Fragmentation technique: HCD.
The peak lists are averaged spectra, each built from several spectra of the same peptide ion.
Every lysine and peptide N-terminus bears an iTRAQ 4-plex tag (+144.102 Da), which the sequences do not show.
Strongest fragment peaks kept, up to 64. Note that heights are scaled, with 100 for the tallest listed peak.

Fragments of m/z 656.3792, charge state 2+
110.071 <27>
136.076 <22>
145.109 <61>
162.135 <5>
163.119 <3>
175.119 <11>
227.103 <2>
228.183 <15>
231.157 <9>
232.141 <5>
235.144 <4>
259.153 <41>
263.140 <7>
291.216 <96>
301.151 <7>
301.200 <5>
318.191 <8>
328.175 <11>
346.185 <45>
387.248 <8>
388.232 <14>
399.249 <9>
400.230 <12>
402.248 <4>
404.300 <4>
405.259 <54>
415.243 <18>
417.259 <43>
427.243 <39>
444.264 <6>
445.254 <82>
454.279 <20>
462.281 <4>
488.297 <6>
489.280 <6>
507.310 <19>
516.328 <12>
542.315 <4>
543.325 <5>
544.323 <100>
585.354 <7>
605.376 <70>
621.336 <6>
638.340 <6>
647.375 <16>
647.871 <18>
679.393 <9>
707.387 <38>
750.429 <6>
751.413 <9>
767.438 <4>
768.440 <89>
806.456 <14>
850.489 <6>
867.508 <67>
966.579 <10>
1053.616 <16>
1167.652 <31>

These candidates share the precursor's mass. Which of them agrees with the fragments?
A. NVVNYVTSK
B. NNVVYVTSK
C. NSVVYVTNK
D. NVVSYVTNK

C - NSVVYVTNK.

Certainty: firm
Matched peaks:
544.323	b4
291.216	y1
768.440	y5
445.254	b3
605.376	y4
867.508	y6
145.109	tag ion
405.259	y2
346.185	b2
417.259	a3
259.153	b1
427.243	b3-H2O
707.387	b5
136.076	imm Y
647.871	prec-NH3(2+)
1053.616	y8
647.375	prec-H2O(2+)
388.232	y2-NH3
806.456	b6
516.328	a4
328.175	b2-H2O
966.579	y7
751.413	y5-NH3
231.157	a1
679.393	a5
387.248	y2-H2O
318.191	a2
263.140	internal VY
850.489	y6-NH3
488.297	y3-H2O
489.280	y3-NH3
750.429	y5-H2O
235.144	internal VY-CO